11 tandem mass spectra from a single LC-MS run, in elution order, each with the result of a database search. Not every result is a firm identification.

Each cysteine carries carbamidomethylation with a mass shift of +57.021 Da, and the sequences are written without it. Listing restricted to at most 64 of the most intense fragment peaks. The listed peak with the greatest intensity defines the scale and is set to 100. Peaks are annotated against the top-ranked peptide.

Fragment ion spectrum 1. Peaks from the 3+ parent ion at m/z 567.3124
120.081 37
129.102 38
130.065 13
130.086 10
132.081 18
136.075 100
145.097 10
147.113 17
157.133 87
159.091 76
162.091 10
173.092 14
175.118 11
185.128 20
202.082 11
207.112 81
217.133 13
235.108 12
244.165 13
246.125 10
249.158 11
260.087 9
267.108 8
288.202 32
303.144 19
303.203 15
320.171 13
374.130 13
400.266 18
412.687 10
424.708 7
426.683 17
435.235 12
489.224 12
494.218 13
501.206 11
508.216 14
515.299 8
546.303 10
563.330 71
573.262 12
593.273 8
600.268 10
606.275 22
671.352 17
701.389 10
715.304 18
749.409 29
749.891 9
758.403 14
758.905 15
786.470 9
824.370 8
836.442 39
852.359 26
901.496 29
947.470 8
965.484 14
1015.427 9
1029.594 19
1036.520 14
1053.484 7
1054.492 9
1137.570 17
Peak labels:
ion	m/z
y1 +K	147.11
y3 +GV	303.20
y7	786.47
y8 +D	901.50
y9 +K	1029.59
y9²⁺	515.30
y14²⁺	758.40
b2 +AI	185.13
y1-H2O	129.10
y1-NH3	130.09
y10-NH3²⁺	563.33
y14-NH3²⁺	749.89
a2	157.13
int. SGD	260.09
int. NSGD	374.13
y14²⁺ iso1	758.91
Putative peptide: AINSGDIKDLNE[+14.0157]LGVK - 35%

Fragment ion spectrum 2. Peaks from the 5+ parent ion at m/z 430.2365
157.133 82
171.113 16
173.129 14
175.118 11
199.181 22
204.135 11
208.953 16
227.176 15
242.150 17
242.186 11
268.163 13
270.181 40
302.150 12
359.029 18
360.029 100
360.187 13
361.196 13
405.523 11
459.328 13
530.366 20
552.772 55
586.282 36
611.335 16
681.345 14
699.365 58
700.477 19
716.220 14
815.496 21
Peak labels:
ion	m/z
y4	459.33
y5 +A	530.37
y7 +GL	700.48
y8 +N[+0.9840]	815.50
b4	360.19
b6 +PE	586.28
b7 +L	699.37
int. GLA	242.15
Putative peptide: KGSSPELIQMFNN[+0.9840]GLAALKK - 90%
Order not shown by the fragments: K1-S4, P5-E6, I8-N12, G14-L15, A17-K20

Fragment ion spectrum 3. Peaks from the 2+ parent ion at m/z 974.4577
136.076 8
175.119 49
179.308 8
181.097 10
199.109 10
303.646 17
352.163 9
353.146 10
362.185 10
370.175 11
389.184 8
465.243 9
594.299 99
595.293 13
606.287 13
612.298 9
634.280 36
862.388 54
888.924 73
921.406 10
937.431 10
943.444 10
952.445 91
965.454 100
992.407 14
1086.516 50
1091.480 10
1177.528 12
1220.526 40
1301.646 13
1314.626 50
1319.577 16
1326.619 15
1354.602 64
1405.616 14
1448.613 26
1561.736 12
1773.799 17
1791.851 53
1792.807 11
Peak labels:
ion	m/z
y1 +R	175.12
y6	594.30
y10	1086.52
y12 +VE	1314.63
y16²⁺	888.92
b4	370.18
b6 +LE[+21.9819]	634.28
b8 +VE	862.39
b12	1354.60
b17	1773.80
y3-NH3	362.19
y13-NH3	1448.61
y14-NH3	1561.74
y17-NH3²⁺	937.43
b4-H2O	352.16
b4-NH3	353.15
b5-H2O	465.24
b9-H2O	943.44
a6	606.29
a12	1326.62
precursor-H2O²⁺	965.45
int. PT-H2O	181.10
int. PT	199.11
imm Y	136.08
Putative peptide: GNPTLEVEVYTESGAFGR with a sodium ion in place of a proton (+21.982 Da); the site is not settled - 40%

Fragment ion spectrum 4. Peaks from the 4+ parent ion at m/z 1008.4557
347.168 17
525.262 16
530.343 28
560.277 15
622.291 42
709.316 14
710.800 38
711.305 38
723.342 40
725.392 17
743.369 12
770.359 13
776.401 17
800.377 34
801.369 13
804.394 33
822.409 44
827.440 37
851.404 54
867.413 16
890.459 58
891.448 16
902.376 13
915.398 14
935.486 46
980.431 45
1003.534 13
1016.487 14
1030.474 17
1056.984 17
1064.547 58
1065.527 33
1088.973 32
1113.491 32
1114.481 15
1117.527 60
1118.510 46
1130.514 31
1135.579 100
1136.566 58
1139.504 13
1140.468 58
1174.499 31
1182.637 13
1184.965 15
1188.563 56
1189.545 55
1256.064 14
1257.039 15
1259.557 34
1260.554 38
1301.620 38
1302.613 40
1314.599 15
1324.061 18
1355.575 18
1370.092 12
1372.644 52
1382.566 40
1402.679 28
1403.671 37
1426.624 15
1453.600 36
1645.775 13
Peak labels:
ion	m/z
y4	530.34
y6 +MD	776.40
y7 +N	890.46
y8 +I	1003.53
y15²⁺	902.38
y18²⁺ +PYL	1088.97
y19²⁺ +T	1139.50
b6	622.29
b7 +S	709.32
b8 +I	822.41
b9 +L	935.49
b10 +E	1064.55
b11 +A	1135.58
y18-CH4SO²⁺	1056.98
y19-H2O²⁺	1130.51
b8-H2O	804.39
Putative peptide: AANDHLSILEAWSDNDTPYLHDDGDNM[+15.9949]INMDNKLR isolated at M+1 - 75% / AANDHLSILEAWSDN[+0.9840]DTPYLHDDGDNM[+15.9949]INMDNKLR - 15%
Deamidation and a 13C precursor both add about 1 Da.

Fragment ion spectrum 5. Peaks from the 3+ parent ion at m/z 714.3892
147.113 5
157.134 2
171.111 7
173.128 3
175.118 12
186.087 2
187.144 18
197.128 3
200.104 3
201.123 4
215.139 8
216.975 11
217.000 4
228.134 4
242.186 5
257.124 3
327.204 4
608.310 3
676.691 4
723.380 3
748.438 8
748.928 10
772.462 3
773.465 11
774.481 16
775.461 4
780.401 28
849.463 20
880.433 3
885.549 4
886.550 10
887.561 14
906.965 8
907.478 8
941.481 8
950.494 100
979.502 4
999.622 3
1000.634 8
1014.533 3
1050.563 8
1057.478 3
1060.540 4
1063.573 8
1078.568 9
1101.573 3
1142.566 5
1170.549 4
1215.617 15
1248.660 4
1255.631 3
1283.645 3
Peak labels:
ion	m/z
y1 +R	175.12
y7	723.38
y8 +G	780.40
y10 +GI	950.49
y11 +I	1063.57
y17²⁺	849.46
y18²⁺ +D	906.97
y20²⁺ +KS	1014.53
y20³⁺	676.69
b2 +IK	242.19
b8	880.43
b9 +V	979.50
b10 +V	1078.57
b12 +IG	1248.66
y19-H2O²⁺	941.48
b10-H2O	1060.54
int. IG	171.11
int. GIG	228.13
Putative peptide: IKSDSDVLVVIGIGGSYLGAR plus a sodium ion in place of a proton (+21.982 Da), site not determined - 90%

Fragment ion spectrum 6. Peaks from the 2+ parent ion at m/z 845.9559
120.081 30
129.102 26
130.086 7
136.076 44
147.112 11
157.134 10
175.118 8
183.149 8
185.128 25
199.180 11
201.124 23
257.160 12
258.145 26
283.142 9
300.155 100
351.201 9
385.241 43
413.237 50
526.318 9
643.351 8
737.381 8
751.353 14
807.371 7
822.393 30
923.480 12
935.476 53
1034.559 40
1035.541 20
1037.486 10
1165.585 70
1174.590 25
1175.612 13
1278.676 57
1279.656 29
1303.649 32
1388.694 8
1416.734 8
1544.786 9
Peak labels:
ion	m/z
y1 +K	147.11
y6	751.35
y7 +A	822.39
y8 +L	935.48
y9 +V	1034.56
y10 +M	1165.59
y11 +I	1278.68
b2 +LA	185.13
b3 +D	300.16
b4 +I	413.24
b5 +I	526.32
b12	1303.65
b13 +I	1416.73
b14 +Q	1544.79
y1-H2O	129.10
y1-NH3	130.09
y2-H2O	257.16
y2-NH3	258.15
a2	157.13
a4	385.24
Putative peptide: LADIIMVLAPDEIQK with a sodium ion in place of a proton (+21.982 Da) (unlocalised) - 90%

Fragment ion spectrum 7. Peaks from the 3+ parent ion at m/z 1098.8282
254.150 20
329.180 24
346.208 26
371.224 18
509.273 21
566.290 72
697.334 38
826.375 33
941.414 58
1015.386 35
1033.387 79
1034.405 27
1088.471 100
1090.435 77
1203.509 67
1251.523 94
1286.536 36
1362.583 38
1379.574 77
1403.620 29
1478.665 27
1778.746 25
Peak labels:
ion	m/z
y3 +QAK	346.21
y4 +Y	509.27
y5 +G	566.29
y6 +M	697.33
y7 +E	826.38
y8 +D	941.41
y9 +F	1088.47
y10 +Y	1251.52
y11 +Q	1379.57
y12 +V	1478.67
y15 +DGQ	1778.75
b9	1033.39
b10 +G	1090.44
b11 +L	1203.51
b13 +TV	1403.62
y3-NH3	329.18
y11-NH3	1362.58
b9-H2O	1015.39
b12-H2O	1286.54
Putative peptide: HFNN[+0.9840]GEM[+15.9949]SVGLTVIDGQVQYFDEMGYQAK - 80% / HFN[+0.9840]NGEM[+15.9949]SVGLTVIDGQVQYFDEMGYQAK - 15%
Localization is not certain.

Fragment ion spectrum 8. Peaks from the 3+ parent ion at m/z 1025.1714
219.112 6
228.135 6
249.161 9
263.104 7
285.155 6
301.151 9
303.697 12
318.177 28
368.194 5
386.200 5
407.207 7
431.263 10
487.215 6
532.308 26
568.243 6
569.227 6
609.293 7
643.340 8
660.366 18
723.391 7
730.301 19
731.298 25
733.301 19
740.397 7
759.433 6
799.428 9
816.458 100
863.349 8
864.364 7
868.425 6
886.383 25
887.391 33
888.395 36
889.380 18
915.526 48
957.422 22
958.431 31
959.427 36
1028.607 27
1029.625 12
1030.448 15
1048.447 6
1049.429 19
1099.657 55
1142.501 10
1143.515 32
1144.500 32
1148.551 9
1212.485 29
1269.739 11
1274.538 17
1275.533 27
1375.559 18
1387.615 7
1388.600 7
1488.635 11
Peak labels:
ion	m/z
y3 +NGK	318.18
y4 +I	431.26
y5 +T	532.31
y6 +Q	660.37
y7 +V	759.43
y8 +G	816.46
y9 +V	915.53
y10 +L	1028.61
y11 +A	1099.66
y13 +GI	1269.74
b2 +FA	219.11
b8	863.35
b9 +W	1049.43
b10 +Y	1212.49
b11 +Y	1375.56
b12 +L	1488.64
y3-NH3	301.15
y6-NH3	643.34
y8-NH3	799.43
b7-NH3	731.30
int. LN	228.14
int. GVQ	285.16
int. GVQT	386.20
Putative peptide: FANDKN[+0.9840]GDWYYLNSDGIALVGVQTINGK - 65% / FAN[+0.9840]DKNGDWYYLNSDGIALVGVQTINGK - 30%
Localization is not certain.

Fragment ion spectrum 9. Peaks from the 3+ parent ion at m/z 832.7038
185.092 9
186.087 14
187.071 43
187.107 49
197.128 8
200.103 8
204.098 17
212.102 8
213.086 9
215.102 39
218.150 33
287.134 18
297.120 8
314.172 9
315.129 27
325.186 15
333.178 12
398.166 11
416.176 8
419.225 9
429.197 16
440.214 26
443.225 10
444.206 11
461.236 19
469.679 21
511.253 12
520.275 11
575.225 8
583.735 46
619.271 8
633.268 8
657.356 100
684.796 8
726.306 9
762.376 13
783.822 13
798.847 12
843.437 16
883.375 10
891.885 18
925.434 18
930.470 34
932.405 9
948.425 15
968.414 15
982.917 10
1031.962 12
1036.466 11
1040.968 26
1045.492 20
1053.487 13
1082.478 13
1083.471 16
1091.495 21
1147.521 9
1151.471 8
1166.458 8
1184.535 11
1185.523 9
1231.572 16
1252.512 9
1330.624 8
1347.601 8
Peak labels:
ion	m/z
y2 +AK	218.15
y3 +D	333.18
y4 +Q	461.24
y6 +PV	657.36
y7 +W	843.44
y8 +S	930.47
y9 +D	1045.49
y10 +W	1231.57
y15²⁺	891.89
y16²⁺ +I	948.43
y18²⁺ +GQ	1040.97
y19²⁺ +T	1091.50
b2 +DA	187.07
b3 +Q	315.13
b4 +T	416.18
b11	1166.46
y4-H2O	443.23
y4-NH3	444.21
y15-NH3²⁺	883.38
y18-H2O²⁺	1031.96
y19-H2O²⁺	1082.48
b3-H2O	297.12
b4-H2O	398.17
a3	287.13
int. GQ	186.09
int. DV-CO	187.11
int. PV	197.13
int. AQ	200.10
int. DV	215.10
int. PVQ	325.19
int. PVQD	440.21
int. PVQDA	511.25
int. WDSW	575.23
Putative peptide: DAQTGQIADLDVWDSWPVQDAK with a calcium ion in place of two protons (+37.947 Da) (unlocalised) - 90%

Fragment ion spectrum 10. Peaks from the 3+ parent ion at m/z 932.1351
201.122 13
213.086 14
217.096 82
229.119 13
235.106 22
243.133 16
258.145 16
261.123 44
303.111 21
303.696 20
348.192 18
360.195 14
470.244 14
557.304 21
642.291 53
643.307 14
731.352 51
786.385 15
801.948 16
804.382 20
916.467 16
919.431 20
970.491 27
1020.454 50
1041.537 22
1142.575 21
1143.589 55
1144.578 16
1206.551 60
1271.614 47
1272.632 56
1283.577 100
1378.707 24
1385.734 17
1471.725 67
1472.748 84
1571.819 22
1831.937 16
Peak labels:
ion	m/z
y5	557.30
y10	1143.59
y11 +E	1272.63
y13 +SI	1472.75
y14 +V	1571.82
y16 +PY	1831.94
y16²⁺	916.47
b11-NH3	1206.55
int. PYV	360.20
Putative peptide: LGMNVLGYDPYVSIETAWN[+0.9840]ISSHVK - 80%

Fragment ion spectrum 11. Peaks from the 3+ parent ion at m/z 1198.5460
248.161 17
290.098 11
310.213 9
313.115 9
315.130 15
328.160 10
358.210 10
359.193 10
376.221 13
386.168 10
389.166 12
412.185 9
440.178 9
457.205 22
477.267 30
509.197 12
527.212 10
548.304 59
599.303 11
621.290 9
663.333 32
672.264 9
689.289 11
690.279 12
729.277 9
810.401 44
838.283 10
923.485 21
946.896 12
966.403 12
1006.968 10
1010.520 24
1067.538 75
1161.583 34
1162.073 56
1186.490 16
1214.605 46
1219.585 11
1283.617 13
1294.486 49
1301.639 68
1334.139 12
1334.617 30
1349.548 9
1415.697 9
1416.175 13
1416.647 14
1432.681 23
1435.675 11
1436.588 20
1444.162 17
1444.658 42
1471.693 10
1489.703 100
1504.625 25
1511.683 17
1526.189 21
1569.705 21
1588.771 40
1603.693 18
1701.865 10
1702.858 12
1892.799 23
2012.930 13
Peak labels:
ion	m/z
y2 +TK	248.16
y3 +Q	376.22
y4 +T	477.27
y5 +A	548.30
y6 +D	663.33
y7 +F	810.40
y8 +L	923.49
y9 +S	1010.52
y10 +G	1067.54
y11 +F	1214.61
y12 +S	1301.64
y13 +M	1432.68
y14 +G	1489.70
y15 +V	1588.77
y16 +I	1701.87
y24²⁺	1283.62
y25²⁺ +T	1334.14
y27²⁺ +GY	1444.16
b4	328.16
b5 +E	457.21
b12	1294.49
b14 +PI	1504.63
b15 +V	1603.69
b18 +SSD	1892.80
y3-H2O	358.21
y3-NH3	359.19
y14-H2O	1471.69
b5-NH3	440.18
b6-NH3	527.21
b7-H2O	689.29
b7-NH3	690.28
int. SSD	290.10
int. PIV	310.21
int. ANE	315.13
int. AANE	386.17
int. VSSD	389.17
int. PIVSSD	599.30
y27²⁺ iso1	1444.66
y16 iso1	1702.86
Putative peptide: AAANESYGYTEDPIVSSDIVGMSFGSLFDATQTK with a sodium ion in place of a proton (+21.982 Da) (unlocalised) - 90%

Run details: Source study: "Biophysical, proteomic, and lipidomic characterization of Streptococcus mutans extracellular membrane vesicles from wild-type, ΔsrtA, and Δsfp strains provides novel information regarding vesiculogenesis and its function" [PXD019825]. Sample origin: Streptococcus mutans serotype C. Sample conditions: material: cytoplasmic membrane; medium: Terleckyj defined medium; genotype: srtA deletion. Enzymatic digestion was performed using trypsin. The mass spectrometer was Q Exactive HF.